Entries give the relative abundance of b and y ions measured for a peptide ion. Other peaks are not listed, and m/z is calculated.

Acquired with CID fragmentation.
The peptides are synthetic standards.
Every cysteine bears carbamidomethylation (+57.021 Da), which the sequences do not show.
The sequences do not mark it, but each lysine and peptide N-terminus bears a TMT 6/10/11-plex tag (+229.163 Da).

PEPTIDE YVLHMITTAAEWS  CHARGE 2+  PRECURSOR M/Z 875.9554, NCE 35
393.234:1 (b1)
492.302:3 (b2)
493.788:9 (b6^2+)
544.312:7 (b7^2+)
594.836:4 (b8^2+)
605.386:6 (b3)
630.308:8 (y11^2+)
665.873:35 (b10^2+)
730.394:100 (b11^2+)
742.445:10 (b4)
765.341:2 (y7)
823.434:37 (b12^2+)
986.569:14 (b6)
1087.617:4 (b7)
1188.665:1 (b8)
1259.609:3 (y11)
1330.739:3 (b10)
1459.782:3 (b11)

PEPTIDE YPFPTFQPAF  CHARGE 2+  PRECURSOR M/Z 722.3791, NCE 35
237.123:1 (y2)
334.176:47 (y3)
393.234:6 (b1)
462.235:9 (y4)
609.303:6 (y5)
637.355:18 (b3)
807.404:13 (y7)
835.455:5 (b5)
982.524:19 (b6)
1051.525:6 (y9)
1110.582:100 (b7)

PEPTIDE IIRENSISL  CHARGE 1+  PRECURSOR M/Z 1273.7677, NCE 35
456.338:35 (b2)
612.439:36 (b3)
741.482:43 (b4)
818.437:22 (y7)
855.525:34 (b5)
931.521:25 (y8)
942.557:28 (b6)
1055.641:44 (b7)
1142.673:100 (b8)

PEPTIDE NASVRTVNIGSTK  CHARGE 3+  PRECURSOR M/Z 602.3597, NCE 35
188.642:2 (y1^2+)
344.213:14 (b1)
376.276:29 (y1)
379.230:17 (b5^2+)
415.250:15 (b2)
429.753:7 (b6^2+)
474.290:3 (y7^2+)
477.323:19 (y2)
479.288:6 (b7^2+)
502.282:20 (b3)
524.814:2 (y8^2+)
536.309:36 (b8^2+)
564.355:24 (y3)
592.851:22 (b9^2+)
621.377:100 (y4)
652.398:9 (y10^2+)
664.878:11 (b11^2+)
695.914:24 (y11^2+)
715.402:14 (b12^2+)
731.433:24 (y12^2+)
734.461:22 (y5)
757.452:2 (b5)
848.504:19 (y6)
858.500:1 (b6)
947.572:7 (y7)
957.568:3 (b7)
1048.620:7 (y8)
1071.611:5 (b8)
1184.695:2 (b9)
1241.716:1 (b10)

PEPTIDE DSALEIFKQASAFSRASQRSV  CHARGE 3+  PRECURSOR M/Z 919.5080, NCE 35
345.197:17 (b1)
432.229:10 (b2)
445.744:3 (y8^2+)
489.278:3 (y4)
503.266:17 (b3)
519.278:2 (y9^2+)
576.310:5 (y5)
598.313:3 (y11^2+)
616.350:17 (b4)
633.831:3 (y12^2+)
647.347:12 (y6)
681.905:20 (b8^2+)
697.860:7 (y13^2+)
745.393:83 (b5)
781.453:20 (b10^2+)
803.448:17 (y7)
824.969:31 (b11^2+)
858.477:24 (b6)
860.488:42 (b12^2+)
876.489:17 (y14^2+)
890.480:25 (y8)
934.022:8 (b13^2+)
950.024:12 (y15^2+)
977.538:8 (b14^2+)
1005.545:5 (b7)
1006.566:56 (y16^2+)
1037.549:3 (y9)
1055.589:14 (b15^2+)
1071.087:19 (y17^2+)
1091.107:8 (b16^2+)
1108.586:2 (y10)
1127.629:25 (y18^2+)
1134.623:7 (b17^2+)
1163.147:31 (y19^2+)
1195.618:2 (y11)
1198.652:32 (b18^2+)
1206.663:100 (y20^2+)
1266.655:3 (y12)
1276.703:5 (b19^2+)
1362.803:2 (b8)
1490.862:2 (b9)